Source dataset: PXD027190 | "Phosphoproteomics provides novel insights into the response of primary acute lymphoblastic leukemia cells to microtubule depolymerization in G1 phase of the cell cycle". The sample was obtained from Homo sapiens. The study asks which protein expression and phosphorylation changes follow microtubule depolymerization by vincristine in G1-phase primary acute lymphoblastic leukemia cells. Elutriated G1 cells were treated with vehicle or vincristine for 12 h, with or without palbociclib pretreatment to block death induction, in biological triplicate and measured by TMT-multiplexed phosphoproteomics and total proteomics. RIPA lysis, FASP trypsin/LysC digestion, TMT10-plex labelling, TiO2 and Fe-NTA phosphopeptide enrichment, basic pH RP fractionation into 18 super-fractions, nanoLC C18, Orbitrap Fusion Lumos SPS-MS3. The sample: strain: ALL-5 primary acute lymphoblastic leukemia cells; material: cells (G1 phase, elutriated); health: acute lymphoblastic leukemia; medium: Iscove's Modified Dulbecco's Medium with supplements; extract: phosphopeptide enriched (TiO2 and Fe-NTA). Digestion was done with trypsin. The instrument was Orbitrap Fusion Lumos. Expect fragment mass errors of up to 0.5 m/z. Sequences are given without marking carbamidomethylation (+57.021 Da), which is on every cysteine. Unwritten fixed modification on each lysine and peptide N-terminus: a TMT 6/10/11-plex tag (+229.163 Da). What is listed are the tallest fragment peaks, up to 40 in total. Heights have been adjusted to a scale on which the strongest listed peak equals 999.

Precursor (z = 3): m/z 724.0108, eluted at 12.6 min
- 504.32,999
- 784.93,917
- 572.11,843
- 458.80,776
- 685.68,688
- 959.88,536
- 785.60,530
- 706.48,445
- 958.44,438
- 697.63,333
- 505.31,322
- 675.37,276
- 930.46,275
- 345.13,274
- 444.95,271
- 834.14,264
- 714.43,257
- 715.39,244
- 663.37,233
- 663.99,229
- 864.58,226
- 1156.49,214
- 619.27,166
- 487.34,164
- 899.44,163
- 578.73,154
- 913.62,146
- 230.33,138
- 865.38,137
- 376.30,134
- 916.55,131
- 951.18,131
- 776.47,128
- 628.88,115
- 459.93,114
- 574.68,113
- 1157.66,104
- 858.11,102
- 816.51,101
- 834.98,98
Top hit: DTQRGEPEGGS[Phospho]QDQK (99%)
Modifications: phosphorylation on S11
Molecular formula: C79[13C]8H143N24[15N]2O36P
Mass error: +0.0 ppm
Explained intensity: 57%
Bond coverage: 7 of 14
Organism: Homo sapiens
Precursor neutral mass: 2169.011 Da
Order taken from the database: T2-E6, P7-E8, S11-Q12
Peak identities: 376.30 is y1, 504.32 is y2, 619.27 is y3, 913.62 is y14 2+, 345.13 is b1, 916.55 is b6, 458.80 is b6 2+, 572.11 is b8 2+, 628.88 is b10 2+, 776.47 is b12 2+, 834.14 is b13 2+, 487.34 is y2-NH3, 816.51 is y5-H3PO4, 930.46 is y7-H3PO4, 1156.49 is y9-H3PO4, 578.73 is y9-H3PO4 2+, 864.58 is y14-H3PO4 2+, 899.44 is b6-NH3, 663.37 is b11-H3PO4 2+, 784.93 is b13-H3PO4 2+, 505.31 is y2 13C, 1157.66 is y9-H3PO4 13C